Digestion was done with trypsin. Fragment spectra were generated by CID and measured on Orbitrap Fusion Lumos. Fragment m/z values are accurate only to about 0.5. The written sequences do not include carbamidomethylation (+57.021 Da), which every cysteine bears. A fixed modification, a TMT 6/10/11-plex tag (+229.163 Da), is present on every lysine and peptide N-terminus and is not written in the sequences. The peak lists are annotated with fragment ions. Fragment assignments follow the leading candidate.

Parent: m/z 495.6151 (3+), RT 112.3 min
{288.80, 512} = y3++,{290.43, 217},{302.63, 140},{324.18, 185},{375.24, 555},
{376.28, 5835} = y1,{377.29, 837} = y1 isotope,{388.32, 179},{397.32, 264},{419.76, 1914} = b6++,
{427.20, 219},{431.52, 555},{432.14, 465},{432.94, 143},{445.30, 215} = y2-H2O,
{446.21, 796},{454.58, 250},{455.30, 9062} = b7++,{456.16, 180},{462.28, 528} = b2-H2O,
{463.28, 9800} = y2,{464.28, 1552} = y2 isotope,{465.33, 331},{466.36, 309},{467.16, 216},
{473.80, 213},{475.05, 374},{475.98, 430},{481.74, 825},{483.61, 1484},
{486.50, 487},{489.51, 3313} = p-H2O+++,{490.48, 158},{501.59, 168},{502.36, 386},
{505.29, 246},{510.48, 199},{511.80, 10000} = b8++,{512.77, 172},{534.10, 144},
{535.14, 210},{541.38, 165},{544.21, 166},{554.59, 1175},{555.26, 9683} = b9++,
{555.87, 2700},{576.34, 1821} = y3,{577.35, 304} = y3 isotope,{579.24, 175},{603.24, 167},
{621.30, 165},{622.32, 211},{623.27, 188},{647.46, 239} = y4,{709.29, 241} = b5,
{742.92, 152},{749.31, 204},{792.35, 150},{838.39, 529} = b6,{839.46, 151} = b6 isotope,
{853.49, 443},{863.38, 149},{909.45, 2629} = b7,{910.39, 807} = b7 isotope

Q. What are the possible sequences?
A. YSSAAEAISK [99%]

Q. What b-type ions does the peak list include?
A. b5, b6, b7, b8 and b9.

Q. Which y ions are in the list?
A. y1, y2, y3 and y4.